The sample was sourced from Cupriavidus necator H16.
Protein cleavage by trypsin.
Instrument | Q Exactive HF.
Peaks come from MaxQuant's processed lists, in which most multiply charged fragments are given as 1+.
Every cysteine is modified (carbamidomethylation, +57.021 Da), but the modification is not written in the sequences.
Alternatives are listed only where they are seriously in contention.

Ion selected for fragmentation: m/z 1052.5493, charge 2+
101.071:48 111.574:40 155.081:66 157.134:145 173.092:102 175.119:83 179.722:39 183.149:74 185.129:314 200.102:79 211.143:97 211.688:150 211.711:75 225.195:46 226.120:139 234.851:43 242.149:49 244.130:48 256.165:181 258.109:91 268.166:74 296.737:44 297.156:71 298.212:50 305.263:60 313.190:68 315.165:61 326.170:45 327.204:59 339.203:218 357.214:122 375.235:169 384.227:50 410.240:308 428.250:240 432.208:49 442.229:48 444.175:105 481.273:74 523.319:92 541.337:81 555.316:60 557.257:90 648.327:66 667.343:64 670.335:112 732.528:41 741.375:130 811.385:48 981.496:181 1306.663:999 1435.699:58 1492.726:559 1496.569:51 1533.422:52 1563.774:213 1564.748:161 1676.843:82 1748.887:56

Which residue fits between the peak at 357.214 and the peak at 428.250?
Gap 71.036: alanine (A), residue mass 71.037.

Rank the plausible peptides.
ALATALAGEPIDAVYASDLSR
Conf.: high
Competing matches: n/a

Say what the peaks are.
| m/z | ion |
|---|---|
| 175.119 | y1 |
| 375.235 | y3 |
| 648.327 | y6 |
| 811.385 | y7 |
| 981.496 | y9 |
| 1306.663 | y12 |
| 1435.699 | y13 |
| 1492.726 | y14 |
| 1563.774 | y15 |
| 1676.843 | y16 |
| 185.129 | b2 |
| 256.165 | b3 |
| 357.214 | b4 |
| 428.250 | b5 |
| 541.337 | b6 |
| 339.203 | b4-H2O |
| 410.240 | b5-H2O |
| 523.319 | b6-H2O |
| 157.134 | a2 |
| 155.081 | internal AT-H2O |
| 173.092 | internal AT |
| 183.149 | internal PI-CO |
| 211.143 | internal PI |
| 226.120 | internal ATA-H2O |
| 242.149 | internal LAG |
| 244.130 | internal ATA |
| 258.109 | internal AGE |
| 326.170 | internal PID |

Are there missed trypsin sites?
There are none.

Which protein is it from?
Histidine phosphatase family protein (pgam2, Q0KEC8), residues 49 to 69.

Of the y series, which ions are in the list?
y1, y3, y6, y7, y9, y12, y13, y14, y15 and y16.

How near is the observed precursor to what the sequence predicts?
The m/z should be 1052.5497 in theory, so the error is -0.4 ppm.